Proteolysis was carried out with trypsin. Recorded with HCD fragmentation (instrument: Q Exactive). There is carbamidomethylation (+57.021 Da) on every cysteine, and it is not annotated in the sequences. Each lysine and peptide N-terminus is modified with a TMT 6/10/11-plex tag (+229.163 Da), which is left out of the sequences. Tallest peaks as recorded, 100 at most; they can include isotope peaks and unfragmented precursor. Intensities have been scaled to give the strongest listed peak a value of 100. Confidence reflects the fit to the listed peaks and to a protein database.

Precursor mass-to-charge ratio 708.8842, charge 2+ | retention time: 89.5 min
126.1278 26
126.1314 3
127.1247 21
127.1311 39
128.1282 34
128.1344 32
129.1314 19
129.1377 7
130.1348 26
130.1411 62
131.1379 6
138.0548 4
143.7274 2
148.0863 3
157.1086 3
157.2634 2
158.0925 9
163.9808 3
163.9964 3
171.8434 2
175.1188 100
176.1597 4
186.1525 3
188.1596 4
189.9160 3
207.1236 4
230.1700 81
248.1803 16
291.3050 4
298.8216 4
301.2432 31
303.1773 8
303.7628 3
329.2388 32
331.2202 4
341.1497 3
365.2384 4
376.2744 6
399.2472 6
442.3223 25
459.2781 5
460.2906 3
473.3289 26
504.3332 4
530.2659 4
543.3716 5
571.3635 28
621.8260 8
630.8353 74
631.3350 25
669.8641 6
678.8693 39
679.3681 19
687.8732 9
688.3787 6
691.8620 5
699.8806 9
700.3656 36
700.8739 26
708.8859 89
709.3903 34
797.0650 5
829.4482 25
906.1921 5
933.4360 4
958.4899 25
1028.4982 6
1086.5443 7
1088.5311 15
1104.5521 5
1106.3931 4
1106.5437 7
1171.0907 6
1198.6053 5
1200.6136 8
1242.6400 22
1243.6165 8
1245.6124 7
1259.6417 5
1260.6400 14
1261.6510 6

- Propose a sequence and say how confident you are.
  1. VLEEEEQRR (0.99)

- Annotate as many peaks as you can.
  175.12: y1
331.22: y2
459.28: y3
1088.53: y8
329.24: b1
442.32: b2
571.36: b3
829.45: b5
958.49: b6
1086.54: b7
1242.64: b8
621.83: b8 2+
157.11: y1-H2O
158.09: y1-NH3
301.24: a1
543.37: a3
699.88: p-H2O 2+
700.37: p-NH3 2+
708.89: p 2+
230.17: intact tag
126.13: reporter
126.13: reporter
127.12: reporter
127.13: reporter
128.13: reporter
128.13: reporter
129.13: reporter
129.14: reporter
130.13: reporter
130.14: reporter
131.14: reporter
709.39: p 2+ M+1